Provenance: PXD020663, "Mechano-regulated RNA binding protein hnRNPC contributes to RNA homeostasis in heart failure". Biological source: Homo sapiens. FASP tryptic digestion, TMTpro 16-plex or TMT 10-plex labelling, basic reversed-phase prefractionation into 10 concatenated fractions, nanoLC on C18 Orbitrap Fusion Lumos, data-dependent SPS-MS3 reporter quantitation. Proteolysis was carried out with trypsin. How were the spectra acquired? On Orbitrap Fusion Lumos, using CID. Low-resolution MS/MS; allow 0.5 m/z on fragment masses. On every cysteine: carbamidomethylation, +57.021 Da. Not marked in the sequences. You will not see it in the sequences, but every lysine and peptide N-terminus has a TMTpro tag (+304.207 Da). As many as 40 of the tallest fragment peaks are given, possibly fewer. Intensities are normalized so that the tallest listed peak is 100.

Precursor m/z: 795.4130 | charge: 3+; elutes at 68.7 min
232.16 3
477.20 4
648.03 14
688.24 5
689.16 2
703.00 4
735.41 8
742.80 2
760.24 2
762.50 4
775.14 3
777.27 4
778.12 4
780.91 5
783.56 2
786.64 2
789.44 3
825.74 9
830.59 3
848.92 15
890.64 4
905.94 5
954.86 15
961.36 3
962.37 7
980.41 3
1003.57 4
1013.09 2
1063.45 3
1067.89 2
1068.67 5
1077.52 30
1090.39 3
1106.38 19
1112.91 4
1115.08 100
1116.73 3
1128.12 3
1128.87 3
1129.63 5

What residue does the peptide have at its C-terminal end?
Arginine, symbol R.

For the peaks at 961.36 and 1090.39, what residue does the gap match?
Subtraction gives 129.03, which matches the residue mass of glutamate (E) (129.04).

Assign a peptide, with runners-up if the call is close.
GDEEIIETGRYEILTEGR
ID confidence: very strong, 99%
Could also be: n/a

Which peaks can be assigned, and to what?
232.16 [y2], 477.20 [b2], 648.03 [y11²⁺], 688.24 [y6], 689.16 [y6+i], 703.00 [b10²⁺], 735.41 [b4], 825.74 [y14²⁺], 848.92 [b12²⁺], 954.86 [y16²⁺], 961.36 [b6], 980.41 [y8], 1077.52 [b16²⁺], 1090.39 [b7]

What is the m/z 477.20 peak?
It is b2 at m/z 477.20: the first 2 residues (GD), charge 1+.

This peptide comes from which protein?
Titin (TTN, Q8WZ42), residues 13425 to 13442.

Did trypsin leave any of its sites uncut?
Missed after R10; count 1.